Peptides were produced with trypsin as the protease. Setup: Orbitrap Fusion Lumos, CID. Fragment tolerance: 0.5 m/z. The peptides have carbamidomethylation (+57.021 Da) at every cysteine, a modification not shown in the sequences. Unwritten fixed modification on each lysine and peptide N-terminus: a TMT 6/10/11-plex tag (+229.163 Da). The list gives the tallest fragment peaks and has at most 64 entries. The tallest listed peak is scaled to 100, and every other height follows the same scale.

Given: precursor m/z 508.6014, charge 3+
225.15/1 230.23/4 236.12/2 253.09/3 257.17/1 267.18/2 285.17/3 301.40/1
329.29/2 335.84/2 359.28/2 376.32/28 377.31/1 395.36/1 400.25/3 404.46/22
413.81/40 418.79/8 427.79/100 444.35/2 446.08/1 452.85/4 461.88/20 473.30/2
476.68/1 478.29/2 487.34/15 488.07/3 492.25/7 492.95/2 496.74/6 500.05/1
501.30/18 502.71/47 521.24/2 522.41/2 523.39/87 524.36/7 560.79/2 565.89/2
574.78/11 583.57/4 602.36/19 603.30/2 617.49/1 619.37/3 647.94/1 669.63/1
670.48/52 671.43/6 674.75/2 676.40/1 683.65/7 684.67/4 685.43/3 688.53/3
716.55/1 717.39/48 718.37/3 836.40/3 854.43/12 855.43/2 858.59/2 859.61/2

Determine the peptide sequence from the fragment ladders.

The precursor at m/z 508.6014, charge 3+, has a neutral mass of 1522.782 Da.

y ladder from the C-terminus, baseline water + proton = 19.018:
y1 376.32: +357.30 = K(+229.16)
y2 523.39: +147.07 = F
y3 670.48: +147.09 = F
Step from the final y ion to the whole peptide (MH+): 853.31 = unidentified residues

Reading the b ions from the N-terminus, with a proton (1.007) as the start:
b2 473.30: +472.29 = maybe D + Q, or E + N, or G + W, or R + S, after taking off the terminal +229.16; order not shown
b3 602.36: +129.06 = E
b4 717.39: +115.03 = D
b5 854.43: +137.04 = H
Last b ion to MH+ minus water: 651.35 = unidentified residues

Together the steps give [472.29]EDHFFK, with each open stretch written as its mass.

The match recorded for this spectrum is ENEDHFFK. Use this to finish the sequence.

472.29: (+229.16)-EN, 472.248 by calculation
Whole peptide: calculated 1522.782 Da, measured 1522.782.

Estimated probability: 99%
Fragment annotation:
376.32,y1
377.31,y1 13C
404.46,y4^2
418.79,b5-H2O^2
427.79,b5^2
461.88,y5^2
473.30,b2
492.25,b6-H2O^2
501.30,b6^2
502.71,prec-H2O^3
523.39,y2
524.36,y2 13C
565.89,b7-H2O^2
574.78,b7^2
583.57,y7^2
602.36,b3
603.30,b3 13C
670.48,y3
671.43,y3 13C
717.39,b4
718.37,b4 13C
836.40,b5-H2O
854.43,b5
855.43,b5 13C